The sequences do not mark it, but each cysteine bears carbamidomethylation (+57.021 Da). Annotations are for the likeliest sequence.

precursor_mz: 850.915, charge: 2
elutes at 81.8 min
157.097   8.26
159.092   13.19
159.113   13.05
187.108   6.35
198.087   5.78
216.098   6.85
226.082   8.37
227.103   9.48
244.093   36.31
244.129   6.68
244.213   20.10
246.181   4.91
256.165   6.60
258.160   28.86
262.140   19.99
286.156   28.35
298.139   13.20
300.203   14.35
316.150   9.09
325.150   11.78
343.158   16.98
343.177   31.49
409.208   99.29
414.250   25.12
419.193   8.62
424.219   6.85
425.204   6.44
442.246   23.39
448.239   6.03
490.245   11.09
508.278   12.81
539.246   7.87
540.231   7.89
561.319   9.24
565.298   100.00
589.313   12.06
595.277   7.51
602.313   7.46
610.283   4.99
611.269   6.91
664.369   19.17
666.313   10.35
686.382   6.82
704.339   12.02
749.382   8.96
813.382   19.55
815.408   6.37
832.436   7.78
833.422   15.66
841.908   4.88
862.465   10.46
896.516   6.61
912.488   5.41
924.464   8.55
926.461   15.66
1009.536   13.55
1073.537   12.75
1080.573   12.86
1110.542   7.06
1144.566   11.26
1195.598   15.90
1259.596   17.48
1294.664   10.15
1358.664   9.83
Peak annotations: {"246.181": "y2 +VK", "448.239": "y4 +SD", "595.277": "y5 +M[+15.9949]", "666.313": "y6 +A", "813.382": "y7 +F", "926.461": "y8 +L", "1073.537": "y9 +F", "1144.566": "y10 +A", "1259.596": "y11 +D", "1358.664": "y12 +V", "244.093": "b2 +QD", "343.158": "b3 +V", "602.313": "y6-CH4SO", "749.382": "y7-CH4SO", "862.465": "y8-CH4SO", "1009.536": "y9-CH4SO", "1080.573": "y10-CH4SO", "1195.598": "y11-CH4SO", "1294.664": "y12-CH4SO", "226.082": "b2-H2O", "325.150": "b3-H2O", "424.219": "b4-H2O", "425.204": "b4-NH3", "539.246": "b5-H2O", "540.231": "b5-NH3", "610.283": "b6-H2O", "611.269": "b6-NH3", "216.098": "a2", "841.908": "precursor-H2O(2+)"}
ID: QDVVDAFLFAM[+15.9949]SDVK
Reliability: 99%
Competing matches: nothing close
Mods: oxidation on M11 | Chemical formula: C76H117N17O25S | Calculated monoisotopic mass: 1699.8127 Da | Cleavages seen: 11 of 14 | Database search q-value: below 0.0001

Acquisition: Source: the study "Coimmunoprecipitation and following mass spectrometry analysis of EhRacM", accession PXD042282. The sample was sourced from Entamoeba histolytica HM-1:IMSS. Sample details: strain: HM-1:IMSS; material: trophozoites; genotype: HA-EhRacM overexpression; treatment: DSP crosslinking; medium: BIS medium; extract: anti-HA co-immunoprecipitation eluate. Proteolytic enzyme: trypsin. Instrument = Orbitrap Fusion Lumos.